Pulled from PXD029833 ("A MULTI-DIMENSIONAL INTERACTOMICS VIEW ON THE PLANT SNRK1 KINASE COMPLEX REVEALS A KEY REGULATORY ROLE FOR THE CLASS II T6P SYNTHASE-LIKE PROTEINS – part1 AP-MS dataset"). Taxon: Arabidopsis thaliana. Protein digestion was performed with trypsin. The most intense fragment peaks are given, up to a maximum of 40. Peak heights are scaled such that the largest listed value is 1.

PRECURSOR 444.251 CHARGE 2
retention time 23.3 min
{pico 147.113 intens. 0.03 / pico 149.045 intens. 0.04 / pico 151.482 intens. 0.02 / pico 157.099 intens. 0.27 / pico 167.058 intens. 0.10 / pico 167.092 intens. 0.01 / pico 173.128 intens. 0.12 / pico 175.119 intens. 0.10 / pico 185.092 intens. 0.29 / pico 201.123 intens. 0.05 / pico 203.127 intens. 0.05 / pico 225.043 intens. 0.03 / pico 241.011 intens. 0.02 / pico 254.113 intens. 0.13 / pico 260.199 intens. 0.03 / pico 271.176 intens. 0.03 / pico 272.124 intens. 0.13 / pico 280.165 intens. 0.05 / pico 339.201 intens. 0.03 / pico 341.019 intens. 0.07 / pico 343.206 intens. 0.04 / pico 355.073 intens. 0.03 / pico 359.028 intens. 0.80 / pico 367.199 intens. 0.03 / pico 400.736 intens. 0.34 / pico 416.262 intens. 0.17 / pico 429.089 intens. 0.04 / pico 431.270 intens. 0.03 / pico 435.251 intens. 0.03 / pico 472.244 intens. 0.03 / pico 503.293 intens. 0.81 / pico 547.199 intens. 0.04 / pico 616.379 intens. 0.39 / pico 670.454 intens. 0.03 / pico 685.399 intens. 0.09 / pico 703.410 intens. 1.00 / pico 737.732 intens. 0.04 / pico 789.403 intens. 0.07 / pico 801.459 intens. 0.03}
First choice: SPSLSGAIR 99%
Calculated mass: 886.4872 Da
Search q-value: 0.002
Residues whose order the peaks leave open: G6-I8
Labelled peaks:
{pico 147.113 intens. 0.03 = ? / pico 149.045 intens. 0.04 = ? / pico 151.482 intens. 0.02 = ? / pico 157.099 intens. 0.27 = a2 / pico 167.058 intens. 0.10 = ? / pico 167.092 intens. 0.01 = ? / pico 173.128 intens. 0.12 = internal-SL-CO / pico 175.119 intens. 0.10 = y1 / pico 185.092 intens. 0.29 = b2 / pico 201.123 intens. 0.05 = internal-SL / pico 203.127 intens. 0.05 = ? / pico 225.043 intens. 0.03 = ? / pico 241.011 intens. 0.02 = ? / pico 254.113 intens. 0.13 = b3-H2O / pico 260.199 intens. 0.03 = ? / pico 271.176 intens. 0.03 = y2-NH3 / pico 272.124 intens. 0.13 = b3 / pico 280.165 intens. 0.05 = ? / pico 339.201 intens. 0.03 = ? / pico 341.019 intens. 0.07 = ? / pico 343.206 intens. 0.04 = y7-H2O(2+) / pico 355.073 intens. 0.03 = ? / pico 359.028 intens. 0.80 = ? / pico 367.199 intens. 0.03 = b4-H2O / pico 400.736 intens. 0.34 = y8(2+) / pico 416.262 intens. 0.17 = y4 / pico 429.089 intens. 0.04 = ? / pico 431.270 intens. 0.03 = ? / pico 435.251 intens. 0.03 = ? / pico 472.244 intens. 0.03 = b5 / pico 503.293 intens. 0.81 = y5 / pico 547.199 intens. 0.04 = ? / pico 616.379 intens. 0.39 = y6 / pico 670.454 intens. 0.03 = ? / pico 685.399 intens. 0.09 = y7-H2O / pico 703.410 intens. 1.00 = y7 / pico 737.732 intens. 0.04 = ? / pico 789.403 intens. 0.07 = ? / pico 801.459 intens. 0.03 = ?}